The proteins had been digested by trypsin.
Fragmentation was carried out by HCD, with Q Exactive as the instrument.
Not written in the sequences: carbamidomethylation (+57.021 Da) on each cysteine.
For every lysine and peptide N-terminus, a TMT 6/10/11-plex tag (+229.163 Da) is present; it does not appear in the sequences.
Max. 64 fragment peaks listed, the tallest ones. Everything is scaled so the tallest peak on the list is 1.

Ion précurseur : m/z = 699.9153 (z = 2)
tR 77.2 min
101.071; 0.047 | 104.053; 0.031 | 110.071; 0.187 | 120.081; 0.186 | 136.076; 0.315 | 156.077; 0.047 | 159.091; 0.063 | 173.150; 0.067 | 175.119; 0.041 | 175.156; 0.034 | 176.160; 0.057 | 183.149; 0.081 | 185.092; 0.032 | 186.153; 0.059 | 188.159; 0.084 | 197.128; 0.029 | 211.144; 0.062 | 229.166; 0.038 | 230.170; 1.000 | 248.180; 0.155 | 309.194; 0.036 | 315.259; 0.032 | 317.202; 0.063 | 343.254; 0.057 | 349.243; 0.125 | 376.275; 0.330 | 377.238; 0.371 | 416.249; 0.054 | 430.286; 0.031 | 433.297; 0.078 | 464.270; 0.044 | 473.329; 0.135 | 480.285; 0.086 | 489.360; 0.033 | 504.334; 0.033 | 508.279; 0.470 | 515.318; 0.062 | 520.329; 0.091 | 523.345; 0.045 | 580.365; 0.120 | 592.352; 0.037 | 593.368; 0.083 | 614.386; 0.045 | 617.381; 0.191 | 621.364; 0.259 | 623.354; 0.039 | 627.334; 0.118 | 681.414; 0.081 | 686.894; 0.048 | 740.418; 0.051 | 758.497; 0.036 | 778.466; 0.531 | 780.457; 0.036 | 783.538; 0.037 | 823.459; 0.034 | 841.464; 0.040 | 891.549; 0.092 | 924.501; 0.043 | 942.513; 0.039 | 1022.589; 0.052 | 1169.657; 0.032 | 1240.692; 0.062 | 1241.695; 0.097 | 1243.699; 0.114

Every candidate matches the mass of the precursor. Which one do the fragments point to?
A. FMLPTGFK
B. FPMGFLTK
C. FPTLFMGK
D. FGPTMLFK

Answer: A, FMLPTGFK. Matched b and y ions: 10 for A, 3 for B, 4 for C and 4 for D.

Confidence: 99%
Interpreted peaks: 376.275 y1, 523.345 y2, 580.365 y3, 681.414 y4, 778.466 y5, 891.549 y6, 1022.589 y7, 377.238 b1, 508.279 b2, 621.364 b3, 349.243 a1, 480.285 a2, 593.368 a3, 183.149 int LP-28, 211.144 int LP, 104.053 imm M, 120.081 imm F, 230.170 intact tag